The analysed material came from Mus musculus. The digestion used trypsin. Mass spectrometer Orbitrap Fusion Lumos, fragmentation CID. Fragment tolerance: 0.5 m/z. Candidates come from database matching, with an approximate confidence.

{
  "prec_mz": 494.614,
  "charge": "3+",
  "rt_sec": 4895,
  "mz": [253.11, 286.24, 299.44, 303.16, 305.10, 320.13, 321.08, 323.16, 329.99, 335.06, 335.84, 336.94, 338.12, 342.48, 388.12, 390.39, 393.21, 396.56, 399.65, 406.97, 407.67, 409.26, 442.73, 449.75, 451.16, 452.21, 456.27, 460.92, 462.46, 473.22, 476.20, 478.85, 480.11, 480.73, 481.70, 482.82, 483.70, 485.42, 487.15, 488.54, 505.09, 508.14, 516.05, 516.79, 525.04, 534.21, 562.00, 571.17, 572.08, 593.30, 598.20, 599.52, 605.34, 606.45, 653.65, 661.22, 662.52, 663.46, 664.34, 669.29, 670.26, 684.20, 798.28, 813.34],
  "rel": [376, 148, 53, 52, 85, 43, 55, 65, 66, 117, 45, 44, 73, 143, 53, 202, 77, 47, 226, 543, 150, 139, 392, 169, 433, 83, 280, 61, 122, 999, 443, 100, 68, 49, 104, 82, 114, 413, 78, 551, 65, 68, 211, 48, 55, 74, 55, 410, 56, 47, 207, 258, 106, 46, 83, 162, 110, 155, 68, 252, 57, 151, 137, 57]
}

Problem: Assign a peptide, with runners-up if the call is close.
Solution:
1. [TMTpro]-EHIEAM[Oxidation]K[TMTpro] [0.99]

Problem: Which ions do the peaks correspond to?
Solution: 286.24 -> b2^2+ | 335.06 -> y3^2+ | 342.48 -> b3^2+ | 399.65 -> y4^2+ | 406.97 -> b4^2+ | 442.73 -> b5^2+ | 451.16 -> y1 | 452.21 -> y1 isotope | 456.27 -> y5^2+ | 488.54 -> prec-18^3+ | 571.17 -> b2 | 572.08 -> b2 isotope | 598.20 -> y2 | 669.29 -> y3 | 670.26 -> y3 isotope | 684.20 -> b3 | 798.28 -> y4 | 813.34 -> b4